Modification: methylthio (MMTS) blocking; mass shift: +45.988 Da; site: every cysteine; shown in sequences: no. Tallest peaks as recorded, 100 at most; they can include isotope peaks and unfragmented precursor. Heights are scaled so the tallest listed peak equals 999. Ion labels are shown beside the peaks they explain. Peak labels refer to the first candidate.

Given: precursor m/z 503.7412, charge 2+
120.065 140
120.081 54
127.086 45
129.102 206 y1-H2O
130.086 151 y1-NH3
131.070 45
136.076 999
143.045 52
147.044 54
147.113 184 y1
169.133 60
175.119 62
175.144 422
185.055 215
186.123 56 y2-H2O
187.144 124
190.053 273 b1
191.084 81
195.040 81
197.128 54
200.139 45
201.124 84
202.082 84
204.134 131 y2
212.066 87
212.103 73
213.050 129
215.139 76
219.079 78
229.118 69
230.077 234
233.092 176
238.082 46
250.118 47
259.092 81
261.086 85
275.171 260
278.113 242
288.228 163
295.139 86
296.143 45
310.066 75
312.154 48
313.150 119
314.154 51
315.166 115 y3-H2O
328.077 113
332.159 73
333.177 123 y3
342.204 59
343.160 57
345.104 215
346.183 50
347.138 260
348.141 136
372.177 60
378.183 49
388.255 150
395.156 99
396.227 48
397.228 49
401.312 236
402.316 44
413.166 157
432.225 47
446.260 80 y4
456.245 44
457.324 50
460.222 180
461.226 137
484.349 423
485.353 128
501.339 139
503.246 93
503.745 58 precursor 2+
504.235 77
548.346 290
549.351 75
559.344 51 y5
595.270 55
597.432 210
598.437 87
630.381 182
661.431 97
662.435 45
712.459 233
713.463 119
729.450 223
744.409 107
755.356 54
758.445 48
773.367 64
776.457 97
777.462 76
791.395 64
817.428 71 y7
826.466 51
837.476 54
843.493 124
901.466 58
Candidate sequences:
1. [Acetyl]-M[Oxidation]EEIIEGK	very likely
PTMs: acetylation on the N-terminus and oxidation on M1
Calculated mass: 1005.4689 Da
Explained intensity: 12%
Bond coverage: 6 of 7
Observed mass: 1005.468 Da
Probably mixed in: YNVELIGAK/2 at m/z 503.78, with y3 275.171, b2 278.113, y4 388.255, y5 501.339, y6 630.381, y7 729.450, y8 843.493

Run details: The sample analysed here came from Marchantia polymorpha. Digestion enzyme: trypsin. Acquired on Orbitrap Exploris 480 with HCD.